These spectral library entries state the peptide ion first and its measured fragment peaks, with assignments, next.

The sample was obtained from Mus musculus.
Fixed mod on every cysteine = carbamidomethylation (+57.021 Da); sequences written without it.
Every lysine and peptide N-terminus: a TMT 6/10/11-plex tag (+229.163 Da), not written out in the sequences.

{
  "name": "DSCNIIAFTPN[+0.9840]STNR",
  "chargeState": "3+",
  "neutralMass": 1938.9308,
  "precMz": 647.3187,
  "ions": [[706.305, 10000, "b4"], [819.390, 4236, "b5"], [477.243, 3926, "y4"], [689.324, 3152, "y6"], [592.263, 2937, "b3"], [791.395, 2214, "a5"], [1008.478, 2120, "y9"], [678.310, 2073, "a4"], [120.081, 1963, "imm(F)"], [937.441, 1268, "y8"], [501.252, 1245, "internal-CNII"], [230.171, 1191, "intact tag"], [432.230, 1171, "b2"], [449.257, 953], [175.120, 928, "y1"], [932.475, 757, "b6"], [790.371, 754, "y7"], [1121.563, 753, "y10"], [345.198, 661, "b1"], [564.266, 659, "a3"], [672.297, 648, "y6-NH3"], [1003.512, 622, "b7"], [110.072, 592], [116.017, 537], [213.088, 535, "internal-PN[+0.9840]"], [242.124, 521], [248.182, 490], [272.136, 489, "y2-NH3"], [376.277, 459], [308.151, 447], [345.165, 441, "y6++"], [396.201, 432], [387.687, 430], [191.119, 423, "internal-AF-CO"], [746.345, 385, "y13-NH3++"], [615.295, 370], [285.641, 367], [410.198, 357], [249.124, 344, "internal-FT"], [460.217, 330, "y4-NH3"], [300.120, 322, "internal-PN[+0.9840]S"], [661.283, 301], [990.467, 297, "y9-H2O"], [136.076, 288], [219.114, 280, "internal-AF"], [433.298, 270], [964.451, 269], [353.656, 267], [185.093, 267, "internal-PN[+0.9840]-CO"], [383.157, 260], [183.113, 257], [919.431, 248, "y8-H2O"], [705.304, 245], [158.093, 244, "y1-NH3"], [133.044, 236, "imm(C(cam))"], [575.243, 235, "y5-NH3"], [255.109, 230], [221.129, 227, "internal-FT-CO"], [472.310, 224], [459.232, 221, "y4-H2O"], [614.374, 215], [390.211, 211, "y3"], [289.163, 205, "y2"], [547.257, 199]]
}
Chance of being right: 0.99

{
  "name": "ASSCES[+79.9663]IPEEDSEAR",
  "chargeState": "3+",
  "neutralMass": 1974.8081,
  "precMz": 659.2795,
  "ions": [[230.171, 10000, "intact tag"], [620.338, 5132], [376.277, 4614], [833.368, 4094, "b6-H3PO4"], [932.399, 3174, "y8"], [611.332, 2703], [473.329, 2246], [152.057, 1781], [462.232, 1570, "y4"], [110.072, 1564], [475.273, 1560, "b3"], [173.150, 1509], [835.342, 1461, "y7"], [199.108, 1417], [602.372, 1383], [246.157, 1345, "y2"], [316.227, 1301], [635.303, 1254, "b4"], [505.320, 1249], [588.284, 1242], [918.457, 1242], [706.302, 1164, "y6"], [1066.542, 1120], [607.309, 1096, "a4"], [175.120, 1090, "y1"], [227.104, 1068], [388.241, 1046, "b2"], [248.181, 999], [1049.518, 970], [619.835, 928], [136.076, 897], [531.299, 873], [632.346, 836], [167.082, 820], [136.062, 786], [230.114, 786], [133.044, 773, "imm(C(cam))"], [155.118, 764], [301.208, 749, "b1"], [992.492, 725], [430.251, 720], [273.214, 688, "a1"], [176.160, 681], [199.072, 677], [1065.536, 661], [457.262, 652, "b3-H2O"], [577.260, 637, "y5"], [229.167, 613], [217.083, 612], [852.438, 609], [764.350, 607, "b5"], [213.088, 594], [1084.554, 593], [241.082, 582], [138.092, 574], [198.088, 555], [299.192, 552], [530.351, 550], [487.308, 549], [159.077, 548], [610.832, 544], [266.150, 534], [282.109, 533], [946.453, 527, "b7-H3PO4"]]
}
Chance of being right: 0.99